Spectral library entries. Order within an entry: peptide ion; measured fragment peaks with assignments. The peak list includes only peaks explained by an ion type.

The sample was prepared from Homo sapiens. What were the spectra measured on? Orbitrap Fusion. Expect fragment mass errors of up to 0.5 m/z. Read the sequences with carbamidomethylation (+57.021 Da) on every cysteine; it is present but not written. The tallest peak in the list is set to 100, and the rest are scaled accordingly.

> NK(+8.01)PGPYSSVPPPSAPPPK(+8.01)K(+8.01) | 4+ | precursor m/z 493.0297
mz 233.2 abund 19 [b(2)-H2O]
mz 234.1 abund 47 [b(2)-NH3]
mz 387.2 abund 25 [b(4)-H2O]
mz 388.3 abund 41 [y(3)]
mz 405.2 abund 21 [b(4)]
mz 467.7 abund 100 [y(9)++]
mz 484.3 abund 22 [b(5)-H2O]
mz 485.3 abund 71 [y(4)]
mz 488.4 abund 36 [parent-H2O++++]
mz 502.3 abund 92 [b(5)]
mz 503.3 abund 31 [b(5) 13C]
mz 516.3 abund 71 [y(10)++]
mz 582.3 abund 95 [y(5)]
mz 583.4 abund 20 [y(5) 13C]
mz 653.4 abund 16 [y(6)]
mz 740.5 abund 18 [y(7)]
mz 821.4 abund 27 [b(8)-H2O]
mz 837.5 abund 60 [y(8)]
mz 838.4 abund 22 [y(8) 13C]
mz 839.4 abund 24 [b(8)]
mz 934.5 abund 29 [y(9)]
Conf.: 0.99